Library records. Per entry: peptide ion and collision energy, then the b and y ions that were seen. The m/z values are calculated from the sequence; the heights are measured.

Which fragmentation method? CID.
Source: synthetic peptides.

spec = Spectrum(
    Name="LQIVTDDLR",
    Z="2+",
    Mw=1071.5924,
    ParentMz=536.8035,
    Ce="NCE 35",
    ms2=[(242.150, 48, "b2"), (288.203, 12, "y2"), (355.234, 24, "b3"), (403.230, 4, "y3"), (454.302, 12, "b4"), (480.261, 4, "y8²⁺"), (518.257, 7, "y4"), (555.350, 2, "b5"), (619.305, 28, "y5"), (670.377, 3, "b6"), (718.373, 51, "y6"), (785.404, 11, "b7"), (831.457, 100, "y7"), (898.488, 1, "b8")]
)

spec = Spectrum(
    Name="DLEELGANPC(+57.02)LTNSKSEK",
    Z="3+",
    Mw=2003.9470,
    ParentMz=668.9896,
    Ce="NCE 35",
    ms2=[(229.118, 4, "b2"), (358.161, 4, "b3"), (453.748, 1, "y8²⁺"), (487.203, 7, "b4"), (582.290, 4, "y10²⁺"), (600.288, 21, "b5"), (639.311, 32, "y11²⁺"), (657.309, 7, "b6"), (674.830, 2, "y12²⁺"), (692.357, 1, "y6"), (703.341, 100, "y13²⁺"), (728.346, 5, "b7"), (759.883, 31, "y14²⁺"), (824.404, 20, "y15²⁺"), (888.925, 55, "y16²⁺"), (929.928, 1, "b17²⁺"), (945.467, 1, "y17²⁺")]
)

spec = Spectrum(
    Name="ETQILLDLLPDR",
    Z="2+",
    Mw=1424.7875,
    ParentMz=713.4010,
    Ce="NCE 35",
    ms2=[(359.156, 3, "b3"), (364.701, 1, "y6²⁺"), (387.199, 100, "y3"), (472.240, 6, "b4"), (477.785, 1, "y8²⁺"), (500.283, 38, "y4"), (534.327, 2, "y9²⁺"), (585.324, 13, "b5"), (598.356, 7, "y10²⁺"), (613.367, 10, "y5"), (648.880, 2, "y11²⁺"), (698.408, 15, "b6"), (728.394, 26, "y6"), (813.435, 8, "b7"), (841.478, 23, "y7"), (926.519, 29, "b8"), (954.562, 16, "y8"), (1039.603, 62, "b9"), (1067.646, 3, "y9"), (1195.704, 1, "y10"), (1296.752, 1, "y11")]
)

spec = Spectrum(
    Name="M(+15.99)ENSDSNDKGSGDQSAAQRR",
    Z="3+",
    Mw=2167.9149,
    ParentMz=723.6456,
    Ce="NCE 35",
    ms2=[(265.662, 1, "y4²⁺"), (277.085, 11, "b2"), (301.180, 1, "y5²⁺"), (344.696, 2, "y6²⁺"), (391.128, 2, "b3"), (408.725, 34, "y7²⁺"), (466.239, 2, "y8²⁺"), (478.160, 1, "b4"), (494.750, 10, "y9²⁺"), (538.266, 9, "y10²⁺"), (566.776, 30, "y11²⁺"), (593.187, 3, "b5"), (619.733, 4, "b12²⁺"), (630.824, 2, "y12²⁺"), (680.219, 6, "b6"), (688.385, 100, "y6"), (745.359, 14, "y14²⁺"), (788.875, 13, "y15²⁺"), (794.262, 3, "b7"), (816.443, 7, "y7"), (846.388, 44, "y16²⁺"), (889.904, 7, "y17²⁺"), (946.926, 74, "y18²⁺"), (997.909, 1, "b19²⁺"), (1011.447, 14, "y19²⁺"), (1037.384, 2, "b9"), (1353.486, 3, "b13")]
)

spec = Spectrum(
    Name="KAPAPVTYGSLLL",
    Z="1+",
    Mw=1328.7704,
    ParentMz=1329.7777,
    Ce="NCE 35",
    ms2=[(564.350, 5, "b6"), (665.398, 7, "b7"), (766.435, 3, "y7"), (828.461, 15, "b8"), (885.483, 6, "b9"), (962.556, 20, "y9"), (972.515, 10, "b10"), (1033.593, 1, "y10"), (1085.599, 57, "b11"), (1130.646, 42, "y11"), (1198.683, 100, "b12"), (1201.683, 20, "y12")]
)

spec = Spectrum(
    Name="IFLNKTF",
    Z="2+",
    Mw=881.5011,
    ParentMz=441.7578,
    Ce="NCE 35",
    ms2=[(166.086, 7, "y1"), (261.160, 43, "b2"), (267.134, 2, "y2"), (359.218, 1, "b6²⁺"), (374.244, 5, "b3"), (385.216, 3, "y6²⁺"), (395.229, 2, "y3"), (488.287, 1, "b4"), (509.272, 15, "y4"), (616.382, 2, "b5"), (622.356, 100, "y5"), (717.429, 9, "b6"), (769.424, 12, "y6")]
)